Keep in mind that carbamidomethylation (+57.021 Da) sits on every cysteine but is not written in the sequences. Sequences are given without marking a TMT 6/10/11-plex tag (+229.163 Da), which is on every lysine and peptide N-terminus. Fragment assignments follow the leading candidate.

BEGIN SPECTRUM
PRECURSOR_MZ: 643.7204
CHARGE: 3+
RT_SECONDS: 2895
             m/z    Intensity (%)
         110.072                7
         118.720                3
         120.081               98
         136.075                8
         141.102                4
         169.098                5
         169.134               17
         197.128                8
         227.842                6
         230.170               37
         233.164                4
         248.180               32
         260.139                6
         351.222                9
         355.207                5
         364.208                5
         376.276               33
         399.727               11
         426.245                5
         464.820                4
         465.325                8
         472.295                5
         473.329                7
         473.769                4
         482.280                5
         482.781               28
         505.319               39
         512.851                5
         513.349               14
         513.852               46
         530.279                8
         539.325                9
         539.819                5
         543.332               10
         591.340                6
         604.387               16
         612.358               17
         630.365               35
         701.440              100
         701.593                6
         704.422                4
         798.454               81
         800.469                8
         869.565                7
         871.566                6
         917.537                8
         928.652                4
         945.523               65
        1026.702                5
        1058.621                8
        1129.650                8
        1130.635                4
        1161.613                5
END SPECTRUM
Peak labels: 376.276: y1 +K, 505.319: y2 +E, 604.387: y3 +V, 701.440: y4 +P, 351.222: y4^2+, 472.295: b2 +LE, 543.332: b3 +A, 630.365: b4 +S, 798.454: b6 +PA, 945.523: b7 +F, 1129.650: b9 +LA, 612.358: b4-H2O, 141.102: int PA-CO, 169.098: int PA, 169.134: int VP-CO, 197.128: int VP, 120.081: immonium F, 230.170: whole tag
Possible identities:
1) LEASPAFLAVPVEK (near certain)
Molecular formula: C85[13C]8H151N17[15N]2O24 | Share of listed intensity explained: 66% | Cleavages seen: 10 of 13 | Protein's organism: Homo sapiens | Residues whose order the peaks leave open: L1-E2, P5-A6, L8-A9

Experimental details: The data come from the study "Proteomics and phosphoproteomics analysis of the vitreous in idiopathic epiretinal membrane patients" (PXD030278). The origin of the sample is Homo sapiens. Conditions of this sample: material: vitreous humor. Enzymatic digestion was performed using trypsin. Instrument and fragmentation method: Orbitrap Exploris 480, HCD.